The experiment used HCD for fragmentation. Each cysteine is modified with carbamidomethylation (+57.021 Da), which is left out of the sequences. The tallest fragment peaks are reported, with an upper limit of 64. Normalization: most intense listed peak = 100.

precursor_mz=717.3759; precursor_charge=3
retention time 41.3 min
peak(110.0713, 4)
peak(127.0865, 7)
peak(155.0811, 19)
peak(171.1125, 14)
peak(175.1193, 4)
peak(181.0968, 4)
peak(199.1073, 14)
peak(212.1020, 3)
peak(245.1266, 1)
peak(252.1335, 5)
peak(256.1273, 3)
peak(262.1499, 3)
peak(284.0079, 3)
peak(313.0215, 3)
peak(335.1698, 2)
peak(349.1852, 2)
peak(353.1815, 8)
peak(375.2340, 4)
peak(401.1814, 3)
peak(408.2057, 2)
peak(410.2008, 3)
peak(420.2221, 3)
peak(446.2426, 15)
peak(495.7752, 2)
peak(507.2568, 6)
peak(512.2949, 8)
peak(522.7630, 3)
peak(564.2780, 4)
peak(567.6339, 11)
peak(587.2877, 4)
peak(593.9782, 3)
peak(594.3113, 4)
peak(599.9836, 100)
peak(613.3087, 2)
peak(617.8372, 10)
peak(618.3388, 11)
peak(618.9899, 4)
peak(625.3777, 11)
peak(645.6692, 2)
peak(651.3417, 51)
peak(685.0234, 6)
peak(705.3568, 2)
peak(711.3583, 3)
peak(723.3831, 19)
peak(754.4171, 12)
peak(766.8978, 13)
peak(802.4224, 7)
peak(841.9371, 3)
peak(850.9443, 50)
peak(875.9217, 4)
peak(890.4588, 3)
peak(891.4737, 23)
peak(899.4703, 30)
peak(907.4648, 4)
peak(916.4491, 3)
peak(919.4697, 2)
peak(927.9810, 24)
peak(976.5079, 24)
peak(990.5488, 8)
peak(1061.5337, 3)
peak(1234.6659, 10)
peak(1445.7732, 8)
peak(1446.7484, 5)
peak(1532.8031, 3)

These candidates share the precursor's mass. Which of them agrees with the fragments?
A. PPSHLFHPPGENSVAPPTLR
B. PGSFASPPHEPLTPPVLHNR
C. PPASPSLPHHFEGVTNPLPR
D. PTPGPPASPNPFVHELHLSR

D; PTPGPPASPNPFVHELHLSR. Series b and y, matched ions: 1 for A, 2 for B, 4 for C and 24 for D.

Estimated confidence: very strong, 99%
Peaks accounted for: 110.0713 = H immonium, 127.0865 = internal PG-CO, 155.0811 = internal PG, 171.1125 = a2, 175.1193 = y1, 181.0968 = b2-H2O, 199.1073 = b2, 212.1020 = internal PN, 245.1266 = y2-NH3, 252.1335 = internal PGP, 256.1273 = internal TPG, 262.1499 = y2, 335.1698 = b4-H2O, 349.1852 = internal PGPP, 353.1815 = b4, 375.2340 = y3, 420.2221 = internal PGPPA, 446.2426 = y7++, 495.7752 = y8++, 507.2568 = internal PGPPAS, 512.2949 = y4, 564.2780 = internal PPASPN, 617.8372 = y10++, 618.3388 = y10++ isotope, 618.9899 = y17+++, 625.3777 = y5, 651.3417 = y18+++, 685.0234 = y19+++, 705.3568 = b8, 723.3831 = y12++, 754.4171 = y6, 766.8978 = y13++, 841.9371 = y15-H2O++, 850.9443 = y15++, 890.4588 = y16-H2O++, 891.4737 = y7, 899.4703 = y16++, 916.4491 = b10, 919.4697 = y17-NH3++, 927.9810 = y17++, 976.5079 = y18++, 990.5488 = y8, 1234.6659 = y10, 1445.7732 = y12, 1532.8031 = y13